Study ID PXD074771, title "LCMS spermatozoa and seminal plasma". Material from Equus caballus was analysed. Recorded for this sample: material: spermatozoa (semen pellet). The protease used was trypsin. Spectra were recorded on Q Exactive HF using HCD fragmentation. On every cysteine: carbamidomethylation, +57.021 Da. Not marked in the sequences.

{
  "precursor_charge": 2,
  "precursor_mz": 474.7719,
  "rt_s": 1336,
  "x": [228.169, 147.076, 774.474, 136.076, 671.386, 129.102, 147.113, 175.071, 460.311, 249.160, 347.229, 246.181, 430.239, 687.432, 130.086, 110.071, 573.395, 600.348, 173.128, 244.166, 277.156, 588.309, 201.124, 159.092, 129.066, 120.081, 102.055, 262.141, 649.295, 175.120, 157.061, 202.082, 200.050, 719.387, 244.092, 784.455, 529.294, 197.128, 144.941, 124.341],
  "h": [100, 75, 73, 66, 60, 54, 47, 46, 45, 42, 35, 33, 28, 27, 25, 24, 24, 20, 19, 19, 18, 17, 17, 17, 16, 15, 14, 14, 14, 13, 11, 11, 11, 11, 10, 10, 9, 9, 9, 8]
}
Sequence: SSSNILTVK
Chance of being right: 0.99
Mods: none; Molecular formula: C40H73N11O15; Monoisotopic mass: 947.5288 Da; Precursor mass error: +0.5 ppm; Intensity explained: 58%; Bonds covered: 7 of 8; Precursor neutral mass: 947.529 Da; Order not fixed by the main ion series: none
Peak identities: 129.102 is y1-H2O, 130.086 is y1-NH3, 147.076 is a2, 147.113 is y1, 157.061 is b2-H2O, 173.128 is int TV-CO, 175.071 is b2, 201.124 is int TV, 202.082 is int SN, 228.169 is y2-H2O, 244.092 is b3-H2O, 246.181 is y2, 347.229 is y3, 460.311 is y4, 573.395 is y5, 687.432 is y6, 774.474 is y7